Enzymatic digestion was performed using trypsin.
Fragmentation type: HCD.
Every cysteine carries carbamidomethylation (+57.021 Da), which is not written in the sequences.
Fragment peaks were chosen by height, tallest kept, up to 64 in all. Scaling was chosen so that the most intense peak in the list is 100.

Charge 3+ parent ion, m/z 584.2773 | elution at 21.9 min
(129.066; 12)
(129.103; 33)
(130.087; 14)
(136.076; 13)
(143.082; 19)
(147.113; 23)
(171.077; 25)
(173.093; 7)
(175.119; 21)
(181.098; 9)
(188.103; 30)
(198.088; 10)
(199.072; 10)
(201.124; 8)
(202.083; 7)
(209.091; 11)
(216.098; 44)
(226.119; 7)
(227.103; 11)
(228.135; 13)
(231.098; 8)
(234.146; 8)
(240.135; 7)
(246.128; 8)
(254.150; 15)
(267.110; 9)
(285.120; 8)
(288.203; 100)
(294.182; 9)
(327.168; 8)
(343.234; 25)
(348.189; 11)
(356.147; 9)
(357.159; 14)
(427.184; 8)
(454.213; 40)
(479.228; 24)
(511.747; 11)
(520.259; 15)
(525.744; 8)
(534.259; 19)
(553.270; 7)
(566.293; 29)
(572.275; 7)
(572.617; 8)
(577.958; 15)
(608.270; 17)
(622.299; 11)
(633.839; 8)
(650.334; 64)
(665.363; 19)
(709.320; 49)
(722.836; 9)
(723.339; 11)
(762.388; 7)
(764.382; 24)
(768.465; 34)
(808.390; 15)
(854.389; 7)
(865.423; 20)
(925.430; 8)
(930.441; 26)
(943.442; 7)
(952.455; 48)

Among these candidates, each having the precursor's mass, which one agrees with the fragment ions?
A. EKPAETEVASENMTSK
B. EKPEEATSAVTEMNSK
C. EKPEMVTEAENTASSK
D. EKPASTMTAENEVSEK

Answer: B
Number of matched b and y ions: 3 for A, 10 for B, 2 for C and 1 for D.

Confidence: 99%
Interpreted peaks: 129.103: y1-H2O, 130.087: y1-NH3, 147.113: y1, 234.146: y2, 240.135: b2-H2O, 348.189: y3, 479.228: y4, 525.744: y10-NH3^2+, 534.259: y10^2+, 572.275: b11^2+, 608.270: y5, 709.320: y6, 808.390: y7, 854.389: b8-H2O, 925.430: b9-H2O, 943.442: b9